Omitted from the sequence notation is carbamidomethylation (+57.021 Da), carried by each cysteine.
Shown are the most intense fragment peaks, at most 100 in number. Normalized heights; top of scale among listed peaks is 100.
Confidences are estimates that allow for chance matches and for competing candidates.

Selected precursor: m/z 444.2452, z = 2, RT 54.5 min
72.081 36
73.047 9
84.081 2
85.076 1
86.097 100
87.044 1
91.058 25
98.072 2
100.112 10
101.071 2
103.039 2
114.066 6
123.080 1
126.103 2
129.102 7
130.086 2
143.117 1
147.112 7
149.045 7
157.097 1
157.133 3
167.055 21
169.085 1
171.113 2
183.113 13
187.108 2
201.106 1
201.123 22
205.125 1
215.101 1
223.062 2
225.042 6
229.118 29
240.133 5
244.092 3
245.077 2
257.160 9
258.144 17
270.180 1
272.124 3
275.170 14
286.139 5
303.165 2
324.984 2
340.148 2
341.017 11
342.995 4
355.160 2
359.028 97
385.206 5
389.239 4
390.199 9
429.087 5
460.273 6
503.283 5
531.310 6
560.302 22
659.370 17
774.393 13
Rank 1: LDVGLDQK - confident
PTMs: none
Formula: C38H66N10O14
Cleavages seen: 7 of 7
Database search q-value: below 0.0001
Protein: Alanine--tRNA ligase (CHLRE_02g143200v5, A0A2K3E3Y9)
Position in protein: 1064-1071
Residues whose order the peaks leave open: none
Fragment annotation: 72.081: immonium V | 84.081: immonium K-NH3 | 86.097: immonium L/I | 101.071: immonium Q | 129.102: y(1)-H2O | 130.086: y(1)-NH3 | 143.117: int. GL-CO | 147.112: y(1) | 157.097: int. VG | 171.113: int. GL | 187.108: int. DV-CO | 201.123: a(2) | 215.101: int. DV | 229.118: b(2) | 244.092: int. DQ | 257.160: y(2)-H2O | 258.144: y(2)-NH3 | 270.180: int. VGL | 272.124: int. DVG | 275.170: y(2) | 286.139: int. GLD | 385.206: b(4) | 390.199: y(3) | 503.283: y(4) | 560.302: y(5) | 659.370: y(6) | 774.393: y(7)

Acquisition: The sample comes from Chlamydomonas reinhardtii. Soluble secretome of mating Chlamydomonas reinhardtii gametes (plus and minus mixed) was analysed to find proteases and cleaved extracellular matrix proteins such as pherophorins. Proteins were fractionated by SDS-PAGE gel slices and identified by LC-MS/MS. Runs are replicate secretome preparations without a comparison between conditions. Sample details: material: soluble secretome of mating gametes; extract: SDS-PAGE gel slice, tryptic digest. Proteins were subjected to digestion with trypsin. Measurements were performed with Orbitrap Fusion as the instrument.